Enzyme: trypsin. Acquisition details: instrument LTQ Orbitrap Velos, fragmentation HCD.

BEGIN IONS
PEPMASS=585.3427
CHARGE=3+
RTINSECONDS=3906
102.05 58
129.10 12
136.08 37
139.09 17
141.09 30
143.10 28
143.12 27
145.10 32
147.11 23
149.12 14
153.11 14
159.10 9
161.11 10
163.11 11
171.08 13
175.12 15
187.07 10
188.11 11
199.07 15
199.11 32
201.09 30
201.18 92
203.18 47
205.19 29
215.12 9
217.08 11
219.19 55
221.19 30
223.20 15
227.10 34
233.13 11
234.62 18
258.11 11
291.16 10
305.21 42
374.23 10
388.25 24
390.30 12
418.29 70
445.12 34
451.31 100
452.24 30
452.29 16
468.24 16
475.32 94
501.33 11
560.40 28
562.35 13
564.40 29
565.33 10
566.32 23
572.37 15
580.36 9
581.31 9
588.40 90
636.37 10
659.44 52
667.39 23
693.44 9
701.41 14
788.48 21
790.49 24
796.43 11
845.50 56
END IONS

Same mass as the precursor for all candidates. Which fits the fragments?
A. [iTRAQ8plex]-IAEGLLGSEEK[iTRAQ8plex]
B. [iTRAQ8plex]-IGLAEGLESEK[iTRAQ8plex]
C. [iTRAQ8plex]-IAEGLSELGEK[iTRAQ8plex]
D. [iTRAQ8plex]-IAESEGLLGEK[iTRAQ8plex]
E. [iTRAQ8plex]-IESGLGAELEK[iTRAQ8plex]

Best fit: B

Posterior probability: 99%
Annotated peaks:
| m/z | ion |
|---|---|
| 102.05 | imm E |
| 258.11 | AEG internal |
| 305.21 | whole tag |
| 390.30 | a1+ |
| 418.29 | b1+ |
| 451.31 | y1+ |
| 475.32 | b2+ |
| 560.40 | a3+ |
| 562.35 | y2-H2O+ |
| 580.36 | y2+ |
| 588.40 | b3+ |
| 659.44 | b4+ |
| 667.39 | y3+ |
| 788.48 | b5+ |
| 796.43 | y4+ |
| 845.50 | b6+ |